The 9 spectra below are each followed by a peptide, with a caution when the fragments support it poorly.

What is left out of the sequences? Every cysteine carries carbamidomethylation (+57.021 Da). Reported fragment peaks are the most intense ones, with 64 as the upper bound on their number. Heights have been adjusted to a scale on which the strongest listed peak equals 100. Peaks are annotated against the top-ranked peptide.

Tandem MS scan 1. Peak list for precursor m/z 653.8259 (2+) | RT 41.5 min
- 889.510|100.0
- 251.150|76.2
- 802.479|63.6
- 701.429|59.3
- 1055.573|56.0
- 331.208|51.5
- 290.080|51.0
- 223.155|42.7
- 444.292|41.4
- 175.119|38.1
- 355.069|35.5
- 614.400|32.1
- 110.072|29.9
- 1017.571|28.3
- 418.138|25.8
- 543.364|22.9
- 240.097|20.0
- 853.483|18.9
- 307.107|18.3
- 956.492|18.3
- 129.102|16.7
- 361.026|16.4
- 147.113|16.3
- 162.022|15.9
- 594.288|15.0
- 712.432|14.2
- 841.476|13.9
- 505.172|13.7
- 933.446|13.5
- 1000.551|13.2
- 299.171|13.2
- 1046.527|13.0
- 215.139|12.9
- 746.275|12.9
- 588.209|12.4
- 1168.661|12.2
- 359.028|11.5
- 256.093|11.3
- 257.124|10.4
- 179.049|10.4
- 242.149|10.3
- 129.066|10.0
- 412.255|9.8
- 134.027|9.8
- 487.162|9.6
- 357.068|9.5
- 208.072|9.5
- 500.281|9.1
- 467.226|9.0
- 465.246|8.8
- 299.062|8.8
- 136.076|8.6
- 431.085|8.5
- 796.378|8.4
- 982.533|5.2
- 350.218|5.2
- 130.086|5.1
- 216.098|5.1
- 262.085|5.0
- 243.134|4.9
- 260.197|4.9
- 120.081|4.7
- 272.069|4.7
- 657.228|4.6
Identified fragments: 175.119: y1 +R, 331.208: y3 +GV, 444.292: y4 +I, 543.364: y5 +V, 614.400: y6 +A, 701.429: y7 +S, 802.479: y8 +T, 889.510: y9 +S, 1017.571: y10 +Q, 290.080: b2 +CQ[+0.9840], 418.138: b3 +Q, 505.172: b4 +S, 1000.551: y10-NH3, 500.281: y10-H2O(2+), 272.069: b2-H2O, 487.162: b4-H2O, 588.209: b5-H2O, 746.275: b7-H2O, 262.085: a2, 216.098: int QS
Suggested sequence: CQ[+0.9840]QSTSAVIGVR
Probability: 99%
Calculated monoisotopic mass: 1305.6347 Da | Protein's organism: Homo sapiens

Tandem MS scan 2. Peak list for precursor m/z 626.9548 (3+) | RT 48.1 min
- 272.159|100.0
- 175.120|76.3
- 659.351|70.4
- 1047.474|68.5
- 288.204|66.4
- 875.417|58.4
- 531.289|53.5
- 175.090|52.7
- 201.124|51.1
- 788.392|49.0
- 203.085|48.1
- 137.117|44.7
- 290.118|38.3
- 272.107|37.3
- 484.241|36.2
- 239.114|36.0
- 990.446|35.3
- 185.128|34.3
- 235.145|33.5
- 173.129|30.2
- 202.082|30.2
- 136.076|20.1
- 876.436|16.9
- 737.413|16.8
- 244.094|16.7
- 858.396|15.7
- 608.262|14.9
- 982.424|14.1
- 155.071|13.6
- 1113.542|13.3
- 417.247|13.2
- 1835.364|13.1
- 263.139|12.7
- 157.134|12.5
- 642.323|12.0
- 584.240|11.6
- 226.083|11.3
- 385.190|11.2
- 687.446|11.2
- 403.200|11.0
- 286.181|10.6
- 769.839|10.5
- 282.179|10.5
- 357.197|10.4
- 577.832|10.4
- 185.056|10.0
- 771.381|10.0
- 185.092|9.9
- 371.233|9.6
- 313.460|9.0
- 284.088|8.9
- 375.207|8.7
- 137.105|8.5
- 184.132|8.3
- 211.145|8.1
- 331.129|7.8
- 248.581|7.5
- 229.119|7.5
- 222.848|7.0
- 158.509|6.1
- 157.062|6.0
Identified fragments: 175.120: y1 +R, 288.204: y2 +I, 417.247: y3 +E, 531.289: y4 +N, 659.351: y5 +Q, 788.392: y6 +E, 875.417: y7 +S, 990.446: y8 +D, 1047.474: y9 +G, 203.085: b2 +AM, 290.118: b3 +S, 403.200: b4 +L, 642.323: y5-NH3, 858.396: y7-NH3, 272.107: b3-H2O, 385.190: b4-H2O, 175.090: a2, 375.207: a4, 173.129: int SL-CO, 201.124: int SL, 202.082: int SN, 226.083: int NE-H2O, 244.094: int NE
Suggested sequence: AMSLVSNEGDSEQNEIR
Probability: 99%
Calculated monoisotopic mass: 1877.8425 Da | Protein's organism: Homo sapiens

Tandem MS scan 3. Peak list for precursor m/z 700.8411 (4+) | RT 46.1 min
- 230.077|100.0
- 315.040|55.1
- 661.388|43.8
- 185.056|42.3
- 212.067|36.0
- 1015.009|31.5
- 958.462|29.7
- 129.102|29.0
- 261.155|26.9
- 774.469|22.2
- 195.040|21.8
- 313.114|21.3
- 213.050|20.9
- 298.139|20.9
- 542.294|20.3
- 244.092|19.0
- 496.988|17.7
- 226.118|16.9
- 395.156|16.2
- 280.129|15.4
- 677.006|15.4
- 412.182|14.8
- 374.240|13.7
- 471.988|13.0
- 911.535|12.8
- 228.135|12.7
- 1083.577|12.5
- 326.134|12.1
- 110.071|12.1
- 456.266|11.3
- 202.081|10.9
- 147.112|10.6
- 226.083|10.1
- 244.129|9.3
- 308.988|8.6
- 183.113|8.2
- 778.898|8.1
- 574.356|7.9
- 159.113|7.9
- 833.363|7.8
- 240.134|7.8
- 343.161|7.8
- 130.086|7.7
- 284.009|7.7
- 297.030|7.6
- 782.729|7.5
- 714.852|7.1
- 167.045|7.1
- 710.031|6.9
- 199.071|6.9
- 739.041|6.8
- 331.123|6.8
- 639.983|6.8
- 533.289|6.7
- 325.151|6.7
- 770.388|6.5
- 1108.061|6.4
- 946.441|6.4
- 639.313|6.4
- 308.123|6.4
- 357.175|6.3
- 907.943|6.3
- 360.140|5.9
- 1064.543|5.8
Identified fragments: 147.112: y1 +K, 261.155: y2 +N, 374.240: y3 +L, 574.356: y5 +SL, 661.388: y6 +S, 774.469: y7 +L, 911.535: y8 +H, 456.266: y8(2+), 1083.577: y10 +GD, 542.294: y10(2+), 714.852: y13(2+) +ETD, 778.898: y14(2+) +K, 907.943: y16(2+) +EE, 958.462: y17(2+) +T, 639.313: y17(3+), 1015.009: y18(2+) +I, 677.006: y18(3+), 1064.543: y19(2+) +V, 710.031: y19(3+), 1108.061: y20(2+) +S, 739.041: y20(3+), 230.077: b2 +DN, 343.161: b3 +L, 129.102: y1-H2O, 130.086: y1-NH3, 244.129: y2-NH3, 533.289: y10-H2O(2+), 770.388: y14-NH3(2+), 212.067: b2-H2O, 213.050: b2-NH3, 325.151: b3-H2O, 326.134: b3-NH3, 202.081: a2, 226.083: int NE-H2O, 228.135: int NL, 244.092: int NE, 313.114: int NES-H2O, 331.123: int NES, 357.175: int LNE, 360.140: int TEE, 110.071: imm H
Suggested sequence: DNLNESVITEEKETDGDHLSSLLNK
Probability: 99%
Calculated monoisotopic mass: 2799.3410 Da | Protein's organism: Homo sapiens

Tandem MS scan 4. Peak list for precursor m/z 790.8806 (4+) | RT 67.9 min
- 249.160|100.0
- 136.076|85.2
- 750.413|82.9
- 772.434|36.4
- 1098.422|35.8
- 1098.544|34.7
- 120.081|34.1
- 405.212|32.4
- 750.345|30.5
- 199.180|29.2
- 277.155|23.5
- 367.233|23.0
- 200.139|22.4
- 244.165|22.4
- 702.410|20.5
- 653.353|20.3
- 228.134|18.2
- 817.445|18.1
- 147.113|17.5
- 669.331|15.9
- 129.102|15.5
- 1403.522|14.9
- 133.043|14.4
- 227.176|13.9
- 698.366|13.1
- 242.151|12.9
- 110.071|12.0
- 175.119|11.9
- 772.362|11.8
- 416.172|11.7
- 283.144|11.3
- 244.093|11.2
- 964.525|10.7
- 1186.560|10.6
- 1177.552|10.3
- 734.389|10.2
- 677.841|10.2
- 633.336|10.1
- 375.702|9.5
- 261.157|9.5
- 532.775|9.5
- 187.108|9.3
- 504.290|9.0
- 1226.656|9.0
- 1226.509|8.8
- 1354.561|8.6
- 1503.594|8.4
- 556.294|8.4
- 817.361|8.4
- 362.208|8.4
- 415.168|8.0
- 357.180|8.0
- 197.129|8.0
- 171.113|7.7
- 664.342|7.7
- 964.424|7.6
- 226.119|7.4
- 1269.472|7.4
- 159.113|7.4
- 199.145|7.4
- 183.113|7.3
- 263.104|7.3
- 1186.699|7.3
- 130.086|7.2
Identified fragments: 147.113: y1 +K, 362.208: y3 +NT, 556.294: y5 +GH, 653.353: y6 +P, 375.702: y7(2+) +P, 277.155: b2 +YI, 405.212: b3 +Q, 504.290: b4 +V, 129.102: y1-H2O, 130.086: y1-NH3, 1226.656: b10-H2O, 249.160: a2, 110.071: imm H, 120.081: imm F, 133.043: imm C(cam), 136.076: imm Y
Suggested sequence: YIQVVYLHNNN[+0.9840]ISVVGSSDFCPPGHNTK
Probability: 30%
Other contenders: YIQVVYLHNN[+0.9840]NISVVGSSDFCPPGHNTK (25%); YIQVVYLHN[+0.9840]NNISVVGSSDFCPPGHNTK (25%)
Protein's organism: Homo sapiens

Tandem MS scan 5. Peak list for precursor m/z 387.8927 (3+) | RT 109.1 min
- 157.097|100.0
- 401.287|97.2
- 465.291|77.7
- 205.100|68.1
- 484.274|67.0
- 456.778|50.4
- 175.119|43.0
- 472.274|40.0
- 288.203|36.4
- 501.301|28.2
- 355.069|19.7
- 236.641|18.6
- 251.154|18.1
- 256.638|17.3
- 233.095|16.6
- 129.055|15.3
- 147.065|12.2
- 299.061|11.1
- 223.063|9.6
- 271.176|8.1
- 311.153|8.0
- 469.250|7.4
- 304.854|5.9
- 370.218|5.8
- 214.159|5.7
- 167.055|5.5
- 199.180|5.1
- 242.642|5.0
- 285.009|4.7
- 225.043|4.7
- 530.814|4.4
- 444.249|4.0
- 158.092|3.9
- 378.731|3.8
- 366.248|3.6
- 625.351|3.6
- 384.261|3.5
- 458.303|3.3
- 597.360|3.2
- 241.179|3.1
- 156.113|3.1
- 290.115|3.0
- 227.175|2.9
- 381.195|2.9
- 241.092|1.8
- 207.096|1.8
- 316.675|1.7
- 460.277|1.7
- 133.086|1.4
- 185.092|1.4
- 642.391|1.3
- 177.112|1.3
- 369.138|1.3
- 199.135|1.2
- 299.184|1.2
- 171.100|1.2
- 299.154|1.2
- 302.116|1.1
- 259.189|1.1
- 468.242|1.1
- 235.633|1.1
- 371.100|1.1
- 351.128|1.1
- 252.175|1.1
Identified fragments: 175.119: y1 +R, 288.203: y2 +L, 401.287: y3 +I, 233.095: b2 +TM, 158.092: y1-NH3, 271.176: y2-NH3, 384.261: y3-NH3, 205.100: a2, 444.249: int MRR
Suggested sequence: TMRRNTILR with an M+1 precursor
Probability: 70%
Other contenders: TMRRN[+0.9840]TILR (15%)
Protein's organism: Homo sapiens

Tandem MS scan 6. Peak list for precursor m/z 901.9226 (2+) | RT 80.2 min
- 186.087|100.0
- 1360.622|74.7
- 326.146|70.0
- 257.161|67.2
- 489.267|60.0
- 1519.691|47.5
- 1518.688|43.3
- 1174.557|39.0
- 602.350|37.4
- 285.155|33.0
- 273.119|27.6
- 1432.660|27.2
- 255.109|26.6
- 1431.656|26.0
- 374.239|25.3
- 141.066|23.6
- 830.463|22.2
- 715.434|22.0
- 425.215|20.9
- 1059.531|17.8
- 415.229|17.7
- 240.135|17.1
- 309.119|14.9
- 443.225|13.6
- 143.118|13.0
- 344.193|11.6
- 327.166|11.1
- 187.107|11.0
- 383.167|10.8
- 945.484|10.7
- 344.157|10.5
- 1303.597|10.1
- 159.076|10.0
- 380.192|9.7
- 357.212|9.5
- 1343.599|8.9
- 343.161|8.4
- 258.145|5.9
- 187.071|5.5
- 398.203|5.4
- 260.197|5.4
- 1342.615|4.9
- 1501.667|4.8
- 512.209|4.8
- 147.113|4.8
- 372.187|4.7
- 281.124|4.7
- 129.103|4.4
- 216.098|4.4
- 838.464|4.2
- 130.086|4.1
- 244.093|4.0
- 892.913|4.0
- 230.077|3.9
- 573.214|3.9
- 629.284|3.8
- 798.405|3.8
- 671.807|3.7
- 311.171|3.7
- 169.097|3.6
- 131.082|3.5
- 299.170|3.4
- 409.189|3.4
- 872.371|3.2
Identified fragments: 147.113: y1 +K, 260.197: y2 +L, 374.239: y3 +N, 489.267: y4 +D, 602.350: y5 +I, 715.434: y6 +L, 830.463: y7 +D, 945.484: y8 +D, 1059.531: y9 +N, 1174.557: y10 +D, 1303.597: y11 +E, 1360.622: y12 +G, 1431.656: y13 +A, 1518.688: y14 +S, 186.087: b3 +GGA, 285.155: b4 +V, 372.187: b5 +S, 443.225: b6 +A, 629.284: b8 +GE, 129.103: y1-H2O, 130.086: y1-NH3, 357.212: y3-NH3, 1342.615: y12-H2O, 1343.599: y12-NH3, 671.807: y12-H2O(2+), 1501.667: y14-NH3, 425.215: b6-H2O, 257.161: a4, 344.193: a5, 415.229: a6, 892.913: p-H2O(2+), 131.082: int SA-CO, 141.066: int SA-H2O, 159.076: int SA, 169.097: int VS-H2O, 187.071: int GE, 187.107: int VS, 216.098: int SAG, 230.077: int DN, 240.135: int AVS-H2O, 258.145: int AVS, 343.161: int IDN, 1432.660: y13 M+1, 1519.691: y14 M+1
Suggested sequence: GGAVSAGEDNDDLIDNLK
Probability: 99%
Calculated monoisotopic mass: 1801.8330 Da | Protein's organism: Homo sapiens

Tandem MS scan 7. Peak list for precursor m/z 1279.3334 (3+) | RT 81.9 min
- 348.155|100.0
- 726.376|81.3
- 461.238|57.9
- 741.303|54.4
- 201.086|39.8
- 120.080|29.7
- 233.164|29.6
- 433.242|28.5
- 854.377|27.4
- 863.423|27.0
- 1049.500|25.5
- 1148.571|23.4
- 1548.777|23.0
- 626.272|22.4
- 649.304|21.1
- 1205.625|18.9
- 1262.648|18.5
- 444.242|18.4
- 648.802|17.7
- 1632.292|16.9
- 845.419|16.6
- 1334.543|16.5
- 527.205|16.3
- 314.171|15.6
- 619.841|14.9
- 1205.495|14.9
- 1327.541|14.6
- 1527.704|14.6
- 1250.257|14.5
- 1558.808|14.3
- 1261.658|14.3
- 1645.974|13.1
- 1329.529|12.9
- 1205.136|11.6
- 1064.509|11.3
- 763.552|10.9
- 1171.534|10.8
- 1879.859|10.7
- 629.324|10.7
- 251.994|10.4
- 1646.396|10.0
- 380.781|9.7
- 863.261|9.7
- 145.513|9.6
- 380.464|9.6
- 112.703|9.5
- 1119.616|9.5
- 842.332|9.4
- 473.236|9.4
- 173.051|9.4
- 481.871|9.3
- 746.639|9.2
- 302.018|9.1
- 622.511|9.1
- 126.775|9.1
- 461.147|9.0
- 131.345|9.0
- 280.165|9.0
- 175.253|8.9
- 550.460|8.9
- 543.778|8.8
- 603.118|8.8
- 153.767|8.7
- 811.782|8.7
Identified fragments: 444.242: y4, 629.324: y6 +AN, 726.376: y7 +P, 863.423: y8 +H, 1049.500: y9 +W, 1148.571: y10 +V, 1261.658: y11 +I, 1548.777: y14 +SSL, 1205.136: y22(2+), 201.086: b2 +AE, 348.155: b3 +F, 461.238: b4 +I, 845.419: y8-H2O, 433.242: a4, 527.205: int PN[+0.9840]GQE, 626.272: int PN[+0.9840]GQEV, 120.080: imm F
Suggested sequence: AEFILPN[+0.9840]GQEVDLPISYLTSVSSLIVWHPANPAEK
Probability: 70%
Other contenders: AEFILPNGQ[+0.9840]EVDLPISYLTSVSSLIVWHPANPAEK (10%); AEFILPNGQEVDLPISYLTSVSSLIVWHPANPAEK with an M+1 precursor (5%)
Protein's organism: Homo sapiens

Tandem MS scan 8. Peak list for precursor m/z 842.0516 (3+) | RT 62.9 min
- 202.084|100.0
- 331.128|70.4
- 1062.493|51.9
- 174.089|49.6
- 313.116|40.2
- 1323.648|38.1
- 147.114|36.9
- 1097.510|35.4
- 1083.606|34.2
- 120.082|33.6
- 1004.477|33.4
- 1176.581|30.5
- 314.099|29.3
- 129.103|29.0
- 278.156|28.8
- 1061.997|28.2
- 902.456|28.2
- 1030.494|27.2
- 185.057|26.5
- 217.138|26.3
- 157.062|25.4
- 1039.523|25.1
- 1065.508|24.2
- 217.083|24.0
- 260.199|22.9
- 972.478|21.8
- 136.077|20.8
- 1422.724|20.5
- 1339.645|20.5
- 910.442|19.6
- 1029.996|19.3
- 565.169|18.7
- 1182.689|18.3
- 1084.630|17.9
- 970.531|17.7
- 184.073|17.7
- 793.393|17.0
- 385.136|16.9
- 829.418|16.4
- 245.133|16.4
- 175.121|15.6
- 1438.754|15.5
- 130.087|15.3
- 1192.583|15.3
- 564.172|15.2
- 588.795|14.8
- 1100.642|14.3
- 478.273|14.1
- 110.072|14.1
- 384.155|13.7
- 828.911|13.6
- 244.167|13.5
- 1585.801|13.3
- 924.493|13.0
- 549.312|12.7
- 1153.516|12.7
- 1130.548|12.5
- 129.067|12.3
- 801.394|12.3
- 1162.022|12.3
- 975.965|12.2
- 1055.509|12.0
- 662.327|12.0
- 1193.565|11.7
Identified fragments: 147.114: y1 +K, 260.199: y2 +I, 478.273: y4 +SM, 549.312: y5 +A, 924.493: y8 +EFV, 1039.523: y9 +D, 1176.581: y10 +H, 588.795: y10(2+), 1323.648: y11 +F, 662.327: y11(2+), 1422.724: y12 +V, 1585.801: y13 +Y, 793.393: y13(2+), 828.911: y14(2+) +A, 902.456: y15(2+) +F, 975.965: y16(2+) +M[+15.9949], 1004.477: y17(2+) +G, 1061.997: y18(2+) +D, 1097.510: y19(2+) +A, 1162.022: y20(2+) +E, 202.084: b2 +NS, 331.128: b3 +E, 129.103: y1-H2O, 130.087: y1-NH3, 972.478: y17-CH4SO(2+), 1029.996: y18-CH4SO(2+), 1065.508: y19-CH4SO(2+), 1153.516: y20-NH3(2+), 184.073: b2-H2O, 185.057: b2-NH3, 313.116: b3-H2O, 314.099: b3-NH3, 384.155: b4-H2O, 385.136: b4-NH3, 174.089: a2, 217.083: int SE, 217.138: int MI-CO, 245.133: int MI, 110.072: imm H, 120.082: imm F, 136.077: imm Y, 829.418: y14(2+) M+1, 1030.494: y18-CH4SO(2+) M+1, 1062.493: y18(2+) M+1
Suggested sequence: NSEADGM[+15.9949]FAYVFHDEFVASMIK
Probability: 99%
Calculated monoisotopic mass: 2523.1086 Da | Protein's organism: Homo sapiens

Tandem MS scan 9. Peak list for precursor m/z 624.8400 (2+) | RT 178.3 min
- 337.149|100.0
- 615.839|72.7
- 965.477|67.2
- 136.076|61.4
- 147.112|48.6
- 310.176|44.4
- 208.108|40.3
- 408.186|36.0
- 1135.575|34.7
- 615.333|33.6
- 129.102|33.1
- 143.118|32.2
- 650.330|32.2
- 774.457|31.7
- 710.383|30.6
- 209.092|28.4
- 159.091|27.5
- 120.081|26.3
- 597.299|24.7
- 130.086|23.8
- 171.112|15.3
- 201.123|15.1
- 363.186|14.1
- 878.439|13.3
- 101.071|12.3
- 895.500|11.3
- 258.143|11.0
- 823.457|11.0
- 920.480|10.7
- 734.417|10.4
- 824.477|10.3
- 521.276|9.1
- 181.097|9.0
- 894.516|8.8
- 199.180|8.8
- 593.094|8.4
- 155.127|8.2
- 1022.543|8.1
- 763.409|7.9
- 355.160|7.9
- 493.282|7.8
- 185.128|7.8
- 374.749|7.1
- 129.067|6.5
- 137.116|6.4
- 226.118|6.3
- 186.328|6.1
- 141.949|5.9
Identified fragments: 147.112: y1 +K, 310.176: y2 +Y, 597.299: y4 +TW, 710.383: y5 +I, 823.457: y6 +I, 894.516: y7 +A, 226.118: b2 +QP, 129.102: y1-H2O, 130.086: y1-NH3, 208.108: b2-H2O, 209.092: b2-NH3, 337.149: b3-NH3, 408.186: b4-NH3, 521.276: b5-NH3, 734.417: b7-H2O, 101.071: a1, 615.333: p-H2O(2+), 615.839: p-NH3(2+), 185.128: int AI, 136.076: imm Y, 159.091: imm W
Suggested sequence: QPQAIITWYK with an M+1 precursor
Probability: 70%
Other contenders: QPQ[+0.9840]AIITWYK (10%); Q[+0.9840]PQAIITWYK (5%)
Protein's organism: Homo sapiens

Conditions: The sample analysed here came from Homo sapiens. Protein cleavage by trypsin. Spectra were acquired by HCD fragmentation.